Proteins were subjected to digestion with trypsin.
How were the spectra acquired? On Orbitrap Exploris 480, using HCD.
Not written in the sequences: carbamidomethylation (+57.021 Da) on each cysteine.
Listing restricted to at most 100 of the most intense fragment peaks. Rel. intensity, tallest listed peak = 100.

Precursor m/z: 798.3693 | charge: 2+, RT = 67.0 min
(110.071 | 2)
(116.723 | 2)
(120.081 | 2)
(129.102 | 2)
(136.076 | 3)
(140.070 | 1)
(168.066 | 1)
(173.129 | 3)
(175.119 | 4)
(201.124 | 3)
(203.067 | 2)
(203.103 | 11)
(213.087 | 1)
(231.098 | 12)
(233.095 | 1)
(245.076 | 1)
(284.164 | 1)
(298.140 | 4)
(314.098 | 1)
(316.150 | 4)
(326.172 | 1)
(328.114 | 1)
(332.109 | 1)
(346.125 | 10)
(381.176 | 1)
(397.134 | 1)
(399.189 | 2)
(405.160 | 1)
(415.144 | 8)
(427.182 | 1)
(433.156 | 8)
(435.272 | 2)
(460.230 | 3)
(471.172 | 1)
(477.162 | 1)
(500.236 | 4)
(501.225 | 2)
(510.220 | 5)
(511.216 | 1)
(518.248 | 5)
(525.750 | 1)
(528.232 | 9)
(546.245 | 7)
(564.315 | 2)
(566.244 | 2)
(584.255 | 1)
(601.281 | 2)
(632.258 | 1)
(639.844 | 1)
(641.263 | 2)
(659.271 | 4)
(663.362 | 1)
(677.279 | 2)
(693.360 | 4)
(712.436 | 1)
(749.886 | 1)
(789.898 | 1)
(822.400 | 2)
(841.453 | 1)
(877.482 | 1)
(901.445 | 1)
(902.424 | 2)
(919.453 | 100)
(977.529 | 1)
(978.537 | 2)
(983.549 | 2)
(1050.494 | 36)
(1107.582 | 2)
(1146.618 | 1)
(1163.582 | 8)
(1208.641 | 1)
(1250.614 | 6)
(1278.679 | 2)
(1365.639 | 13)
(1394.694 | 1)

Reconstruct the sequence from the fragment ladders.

Neutral precursor mass: 1594.724 Da, from m/z 798.3693 at charge 2+.

y-ion ladder, read starting at the C-terminus, from H2O plus a proton (19.018):
y1 175.119: +156.101 = R
y3 435.272: +260.153 = possibly F + L/I (order not shown)
y4 564.315: +129.043 = E
y5 693.360: +129.045 = E
y6 822.400: +129.040 = E
y7 919.453: +97.053 = P
y8 1050.494: +131.041 = M
y9 1163.582: +113.088 = L/I
y10 1250.614: +87.032 = S
y11 1365.639: +115.025 = D
Mass difference, last y ion to MH+: 230.09 = possibly E + T, or M + V (order not shown)

b ions: N-terminus first, starting mass one proton (1.007):
b2 231.098: +230.091 = possibly E + T, or M + V (order not shown)
b3 346.125: +115.027 = D
b4 433.156: +87.031 = S
b5 546.245: +113.089 = L/I
b6 677.279: +131.034 = M

Reading, N- to C-terminus: <230.091>DSLMPEEE<260.153>R (unresolved stretches are given as masses). Leu and Ile weigh the same, so both are written L.

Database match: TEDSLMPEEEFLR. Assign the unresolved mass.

230.091 = TE (calculated 230.090)
260.153 = FL (calculated 260.152)
Total: 1594.718 Da calculated, 1594.724 Da from the precursor.

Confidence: 0.99
Peak annotations: 919.453 y7, 1050.494 y8, 1365.639 y11, 231.098 b2, 203.103 a2, 346.125 b3, 528.232 b5-H2O, 1163.582 y9, 433.156 b4, 415.144 b4-H2O, 546.245 b5, 1250.614 y10, 518.248 a5, 659.271 b6-H2O, 298.140 internal-DSL-H2O, 175.119 y1, 316.150 internal-DSL, 693.360 y5, 201.124 internal-SL, 460.230 y7^2, 173.129 internal-SL-CO, 564.315 y4, 203.067 internal-DS, 677.279 b6, 435.272 y3, 822.400 y6, 120.081 imm F, 902.424 y7-NH3, 901.445 y7-H2O, 328.114 b3-H2O, 332.109 internal-EDS, 245.076 internal-ED, 213.087 b2-H2O, 525.750 y8^2, 314.098 internal-EDS-H2O, 405.160 a4, 632.258 internal-PEEEF